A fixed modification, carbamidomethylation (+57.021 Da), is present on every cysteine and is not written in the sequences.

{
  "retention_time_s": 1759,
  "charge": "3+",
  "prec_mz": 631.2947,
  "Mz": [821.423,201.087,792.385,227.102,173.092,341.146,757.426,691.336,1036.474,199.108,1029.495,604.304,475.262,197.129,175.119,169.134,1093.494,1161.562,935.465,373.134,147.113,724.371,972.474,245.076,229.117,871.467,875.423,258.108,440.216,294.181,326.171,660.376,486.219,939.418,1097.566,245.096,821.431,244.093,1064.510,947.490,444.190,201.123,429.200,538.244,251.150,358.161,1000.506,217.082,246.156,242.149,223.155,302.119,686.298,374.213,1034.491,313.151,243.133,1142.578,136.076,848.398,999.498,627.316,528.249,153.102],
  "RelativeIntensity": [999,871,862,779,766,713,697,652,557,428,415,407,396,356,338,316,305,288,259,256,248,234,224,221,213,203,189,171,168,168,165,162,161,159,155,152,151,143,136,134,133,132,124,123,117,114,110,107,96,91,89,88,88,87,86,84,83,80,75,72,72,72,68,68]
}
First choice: AELDEQLGPM(ox)TSETQAR
How sure: 0.99
Modified residues: oxidation on M10
Chemical formula: C76H126N22O32S
Share of listed intensity explained: 45%
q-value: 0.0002
Neutral mass: 1890.862 Da
Order not shown by the fragments: A1-E2, L3-D4, E5-Q6
Peak labels:
a2 173.092
y1 175.119
b2 201.087
y2 246.156
int. GPM(ox) 302.119
int. ELD 358.161
int. DEQ 373.134
y3 374.213
b4 429.200
y4 475.262
int. LDEQ 486.219
y10-H2O++ 538.244
y5 604.304
b6 686.298
y6 691.336
y7 792.385
y8-CH4SO 875.423
y8 939.418
y9-CH4SO 972.474
y10-CH4SO 1029.495
y9 1036.474
y10 1093.494
y11-CH4SO 1142.578
Another precursor seems to contribute: VPENPPSM(ox)VFK/2 at m/z 630.82, with y1 147.113, b2 197.129, y2 294.181, b3 326.171, b4 440.216, y5 627.316, y6 724.371, y7 821.423, y8 935.465, y9 1064.510, y10 1161.562

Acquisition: The sample was obtained from Canis lupus familiaris. The sample: strain: adipose-derived mesenchymal stem cells; material: secretome (conditioned culture medium); health: healthy donor; medium: serum-free DMEM low glucose, 48 h; extract: TCA/deoxycholate protein precipitation, trypsin digest. The proteins underwent trypsin digestion. Measured on Q Exactive Plus.